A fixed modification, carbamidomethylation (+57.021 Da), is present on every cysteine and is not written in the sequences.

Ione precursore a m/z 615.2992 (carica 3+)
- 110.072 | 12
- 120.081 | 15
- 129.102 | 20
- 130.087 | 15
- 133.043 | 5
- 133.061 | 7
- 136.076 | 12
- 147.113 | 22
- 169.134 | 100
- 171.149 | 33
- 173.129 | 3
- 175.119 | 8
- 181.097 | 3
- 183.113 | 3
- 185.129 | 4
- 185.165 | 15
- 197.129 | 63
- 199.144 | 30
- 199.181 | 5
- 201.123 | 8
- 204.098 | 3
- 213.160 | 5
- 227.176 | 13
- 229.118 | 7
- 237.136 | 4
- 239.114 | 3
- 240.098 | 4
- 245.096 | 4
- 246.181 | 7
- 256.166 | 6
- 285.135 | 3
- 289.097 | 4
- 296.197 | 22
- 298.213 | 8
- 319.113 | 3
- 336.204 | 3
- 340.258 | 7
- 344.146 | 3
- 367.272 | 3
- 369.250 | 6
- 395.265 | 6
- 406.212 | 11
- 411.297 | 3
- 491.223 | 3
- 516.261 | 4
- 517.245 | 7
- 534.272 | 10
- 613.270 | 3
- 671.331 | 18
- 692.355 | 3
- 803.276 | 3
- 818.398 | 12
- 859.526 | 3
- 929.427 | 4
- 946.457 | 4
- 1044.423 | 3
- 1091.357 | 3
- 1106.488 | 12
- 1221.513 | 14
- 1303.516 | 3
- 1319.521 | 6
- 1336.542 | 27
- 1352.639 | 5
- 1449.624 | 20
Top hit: PVVVIDDCQFHQCVK
Confidence in the match: 99%
Competing matches: none in contention
Mods: only the fixed ones | Elemental formula: C80H126N22O24S2 | Monoisotopic mass: 1842.8757 Da | Mass error: +0.1 ppm | Matched intensity: 81% | Cleavages seen: 13 of 14 | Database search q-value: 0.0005 | From protein: AP-2 complex subunit mu (LOC118268893, A0A2H1WBL6) | Taxon: Spodoptera frugiperda | Residues whose order the peaks leave open: P1-V2
Ion assignments: 110.072 imm H; 120.081 imm F; 129.102 y1-H2O; 130.087 y1-NH3; 133.043 imm C(cam); 147.113 y1; 169.134 a2; 171.149 VV-CO internal; 185.165 VI-CO internal; 197.129 b2; 199.144 VV internal; 201.123 ID-CO internal; 213.160 VI internal; 229.118 ID internal; 246.181 y2; 285.135 FH internal; 289.097 CQ internal; 296.197 b3; 298.213 VVV internal; 344.146 IDD internal; 367.272 a4; 395.265 b4; 406.212 y3; 411.297 VVVI internal; 516.261 y4-H2O; 517.245 y4-NH3; 534.272 y4; 671.331 y5; 818.398 y6; 929.427 y7-NH3; 946.457 y7; 1106.488 y8; 1221.513 y9; 1319.521 y10-NH3; 1336.542 y10; 1449.624 y11

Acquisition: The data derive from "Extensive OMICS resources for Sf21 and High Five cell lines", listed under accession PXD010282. Organisms in this study: Spodoptera frugiperda and Trichoplusia ni. Experimental condition: strain: Sf21; material: cells; extract: tryptic peptides, high pH reversed-phase prefractionated; method: MaxQuant Andromeda peak list, HCD FTMS. Proteins were cut into peptides with trypsin. Charge deconvolution was applied to those fragments whose charge was readable.